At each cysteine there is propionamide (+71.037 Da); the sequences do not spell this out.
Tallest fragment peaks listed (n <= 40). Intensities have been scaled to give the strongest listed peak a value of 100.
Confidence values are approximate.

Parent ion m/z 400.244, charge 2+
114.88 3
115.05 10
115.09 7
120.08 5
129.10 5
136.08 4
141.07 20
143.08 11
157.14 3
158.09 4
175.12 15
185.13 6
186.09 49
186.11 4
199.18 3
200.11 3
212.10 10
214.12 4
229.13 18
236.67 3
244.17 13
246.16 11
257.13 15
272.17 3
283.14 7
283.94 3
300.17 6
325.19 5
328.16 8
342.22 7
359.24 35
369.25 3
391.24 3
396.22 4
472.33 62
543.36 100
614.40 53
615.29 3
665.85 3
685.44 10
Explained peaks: 175.12 (y1) | 246.16 (y2) | 359.24 (y3) | 472.33 (y4) | 236.67 (y4^2+) | 543.36 (y5) | 614.40 (y6) | 685.44 (y7) | 115.05 (b2) | 186.09 (b3) | 257.13 (b4) | 328.16 (b5) | 229.13 (y2-NH3) | 342.22 (y3-NH3) | 158.09 (a3) | 300.17 (a5) | 391.24 (p-H2O^2+) | 115.09 (AA-CO internal) | 143.08 (AA internal) | 185.13 (AL internal) | 200.11 (GAA internal) | 214.12 (AAA internal) | 369.25 (AALI internal)
Peptide: GGAAALIAR
Posterior probability: 0.50
Also possible: GGAAALLAR - 0.50
Mass alone cannot separate the I and L versions.
Measured neutral mass: 798.473 Da

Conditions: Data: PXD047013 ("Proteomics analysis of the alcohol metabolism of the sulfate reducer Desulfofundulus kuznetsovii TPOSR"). Species: Desulfofundulus sp. TPOSR. Conditions of this sample: strain: TPOSR (DSM 110707); genome: GCF_011393055.1; material: cells; treatment: lactate (20 mM) as electron donor; time: mid-exponential phase. Digestion was done with trypsin. Acquisition: HCD on Orbitrap Exploris 480.